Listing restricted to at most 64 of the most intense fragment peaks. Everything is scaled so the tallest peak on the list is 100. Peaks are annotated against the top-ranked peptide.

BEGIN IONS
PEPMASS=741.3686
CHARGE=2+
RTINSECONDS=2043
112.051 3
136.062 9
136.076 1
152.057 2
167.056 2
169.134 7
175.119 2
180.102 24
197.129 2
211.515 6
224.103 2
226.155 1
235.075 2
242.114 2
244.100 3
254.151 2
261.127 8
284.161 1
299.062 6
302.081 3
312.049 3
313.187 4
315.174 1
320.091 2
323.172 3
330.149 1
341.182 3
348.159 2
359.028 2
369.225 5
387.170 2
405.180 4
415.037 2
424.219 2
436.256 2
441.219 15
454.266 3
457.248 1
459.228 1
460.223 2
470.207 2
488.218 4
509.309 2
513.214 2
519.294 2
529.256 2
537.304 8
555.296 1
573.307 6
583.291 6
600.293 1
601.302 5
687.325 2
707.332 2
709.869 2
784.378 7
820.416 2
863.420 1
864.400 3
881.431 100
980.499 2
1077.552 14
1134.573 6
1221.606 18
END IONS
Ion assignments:
- 175.12: y1
- 369.23: y3
- 529.26: y4
- 600.29: y5
- 687.33: y6
- 784.38: y7
- 881.43: y8
- 441.22: y8^2
- 980.50: y9
- 1077.55: y10
- 1134.57: y11
- 1221.61: y12
- 261.13: b2
- 348.16: b3
- 405.18: b4
- 601.30: b6
- 863.42: y8-H2O
- 864.40: y8-NH3
- 197.13: b2-CH4SO
- 284.16: b3-CH4SO
- 330.15: b3-H2O
- 341.18: b4-CH4SO
- 387.17: b4-H2O
- 537.30: b6-CH4SO
- 583.29: b6-H2O
- 573.31: a6
- 224.10: int SGP-H2O
- 235.08: int M(+15.99)S
- 242.11: int SGP
- 254.15: int GPV
- 513.21: int PPSAC(+57.02)
Call: LM(+15.99)SGPVPPSAC(+57.02)PPR (near certain)
Elemental formula: C63H104N18O19S2 | Intensity explained: 68% | Backbone bonds with an ion: 11 of 13 | Protein's organism: Mus musculus | Neutral mass: 1480.723 Da | Residues the ladder does not order: L1-M2

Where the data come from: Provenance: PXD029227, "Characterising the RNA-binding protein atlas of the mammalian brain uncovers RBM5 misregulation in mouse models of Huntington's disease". The biological source of the sample is Mus musculus. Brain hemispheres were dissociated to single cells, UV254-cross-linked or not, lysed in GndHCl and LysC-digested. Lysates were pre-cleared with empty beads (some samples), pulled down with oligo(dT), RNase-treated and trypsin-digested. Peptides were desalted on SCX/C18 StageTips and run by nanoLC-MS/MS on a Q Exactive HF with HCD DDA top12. For digestion, trypsin was used. Dissociation method: HCD.